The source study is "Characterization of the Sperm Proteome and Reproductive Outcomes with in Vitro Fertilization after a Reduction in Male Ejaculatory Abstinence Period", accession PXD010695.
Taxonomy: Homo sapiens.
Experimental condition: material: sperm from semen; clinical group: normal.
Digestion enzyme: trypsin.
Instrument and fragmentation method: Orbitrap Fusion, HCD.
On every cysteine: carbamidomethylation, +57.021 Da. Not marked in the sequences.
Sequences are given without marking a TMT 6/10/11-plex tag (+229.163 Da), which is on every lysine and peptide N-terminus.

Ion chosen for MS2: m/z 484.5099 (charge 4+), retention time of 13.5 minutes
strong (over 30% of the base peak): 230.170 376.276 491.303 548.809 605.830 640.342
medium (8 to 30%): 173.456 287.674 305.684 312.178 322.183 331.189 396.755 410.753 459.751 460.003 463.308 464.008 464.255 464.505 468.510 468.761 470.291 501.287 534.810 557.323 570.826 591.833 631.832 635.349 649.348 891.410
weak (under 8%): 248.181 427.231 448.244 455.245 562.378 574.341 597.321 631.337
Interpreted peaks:
  491.30 y2
  605.83 b8 2+
  376.28 y1
  548.81 b7 2+
  640.34 b9-H2O 2+
  230.17 tag ion
  649.35 b9 2+
  468.76 p-CH4SO 4+ isotope
  410.75 b5 2+
  468.51 p-CH4SO 4+
  305.68 b3 2+
  597.32 b8-NH3 2+
  574.34 y3-CH4SO
Call: SHRPIFENSM[Oxidation]DK
Probability correct: 99%
Could also be: n/a
PTMs: oxidation on M10; Molecular formula: C78[13C]8H137N21[15N]2O25S; Explained intensity: 58%; Organism: Homo sapiens; Measured neutral mass: 1934.010 Da; Stretches of unproven order: S1-R3, P4-I5, F6-E7